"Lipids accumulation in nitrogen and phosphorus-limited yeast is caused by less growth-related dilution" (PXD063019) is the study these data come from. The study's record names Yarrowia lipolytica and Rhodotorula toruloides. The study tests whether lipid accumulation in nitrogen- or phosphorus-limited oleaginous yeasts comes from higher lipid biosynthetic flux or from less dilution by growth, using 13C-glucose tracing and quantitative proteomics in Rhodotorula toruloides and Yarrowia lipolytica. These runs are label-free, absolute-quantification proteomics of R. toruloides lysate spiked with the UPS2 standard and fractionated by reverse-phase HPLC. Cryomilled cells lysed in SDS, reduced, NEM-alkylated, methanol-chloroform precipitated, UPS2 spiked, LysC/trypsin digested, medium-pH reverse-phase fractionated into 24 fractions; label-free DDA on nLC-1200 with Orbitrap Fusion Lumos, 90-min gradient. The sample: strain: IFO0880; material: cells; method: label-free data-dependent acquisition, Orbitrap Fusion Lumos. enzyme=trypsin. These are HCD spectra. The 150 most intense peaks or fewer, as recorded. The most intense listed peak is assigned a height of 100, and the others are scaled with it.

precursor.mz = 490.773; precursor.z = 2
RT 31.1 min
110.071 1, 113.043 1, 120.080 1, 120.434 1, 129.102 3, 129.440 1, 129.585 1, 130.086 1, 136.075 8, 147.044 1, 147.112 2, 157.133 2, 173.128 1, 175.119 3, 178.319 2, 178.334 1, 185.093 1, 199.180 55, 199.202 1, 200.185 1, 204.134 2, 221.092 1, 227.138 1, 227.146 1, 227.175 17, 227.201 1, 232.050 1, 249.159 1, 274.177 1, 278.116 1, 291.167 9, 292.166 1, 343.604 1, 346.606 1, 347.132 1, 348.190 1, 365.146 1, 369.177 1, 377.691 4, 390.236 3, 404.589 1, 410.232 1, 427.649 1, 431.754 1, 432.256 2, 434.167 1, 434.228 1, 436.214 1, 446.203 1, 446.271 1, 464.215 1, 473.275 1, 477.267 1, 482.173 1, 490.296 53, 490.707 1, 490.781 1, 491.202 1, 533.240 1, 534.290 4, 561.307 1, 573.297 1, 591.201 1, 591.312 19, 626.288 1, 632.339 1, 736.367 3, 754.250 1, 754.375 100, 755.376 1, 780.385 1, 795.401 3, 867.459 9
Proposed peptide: IIYGGSVSGK
ID confidence: 99%
Chemical formula: C44H73N11O14; Theoretical neutral mass: 979.5338 Da; Bond coverage: 9 of 9; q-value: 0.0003; Precursor neutral mass: 979.531 Da
Assigned peaks: 129.102 = y1-H2O | 130.086 = y1-NH3 | 136.075 = Y immonium | 147.112 = y1 | 199.180 = a2 | 200.185 = a2 isotope | 204.134 = y2 | 221.092 = int. YG | 227.175 = b2 | 278.116 = int. YGG | 291.167 = y3 | 365.146 = int. YGGS | 369.177 = y8-NH3++ | 377.691 = y8++ | 390.236 = b3 | 434.228 = y9++ | 477.267 = y5 | 534.290 = y6 | 591.312 = b6 | 736.367 = y8-H2O | 754.375 = y8 | 755.376 = y8 isotope | 867.459 = y9